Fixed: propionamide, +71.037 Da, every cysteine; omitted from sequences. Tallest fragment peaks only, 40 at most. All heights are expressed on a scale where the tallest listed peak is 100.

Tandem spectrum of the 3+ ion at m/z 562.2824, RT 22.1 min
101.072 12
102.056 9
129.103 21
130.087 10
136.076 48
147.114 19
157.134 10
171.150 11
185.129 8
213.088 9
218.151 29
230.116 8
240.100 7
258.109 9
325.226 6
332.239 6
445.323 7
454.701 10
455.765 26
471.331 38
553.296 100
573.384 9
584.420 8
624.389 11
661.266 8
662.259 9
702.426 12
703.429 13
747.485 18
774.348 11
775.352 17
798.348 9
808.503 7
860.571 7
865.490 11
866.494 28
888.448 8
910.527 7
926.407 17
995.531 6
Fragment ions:
- immonium Q, 101.072
- immonium E, 102.056
- y1-H2O, 129.103
- y1-NH3, 130.087
- y1, 147.114
- a2, 157.134
- b2, 185.129
- y5, 624.389
- y7, 808.503
ID: IAGDEM(+15.99)DEAIIQHVK
Confidence: 90%
Monoisotopic mass: 1683.8138 Da | Precursor neutral mass: 1683.825 Da

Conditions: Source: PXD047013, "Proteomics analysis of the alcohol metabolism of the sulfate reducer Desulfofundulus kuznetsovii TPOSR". Sample source (organism): Desulfofundulus sp. TPOSR. The sample: strain: TPOSR (DSM 110707); genome: GCF_011393055.1; material: cells; treatment: lactate (20 mM) as electron donor; time: mid-exponential phase. Proteins were digested with trypsin. Peptides were fragmented with HCD and the spectra were recorded on Orbitrap Exploris 480.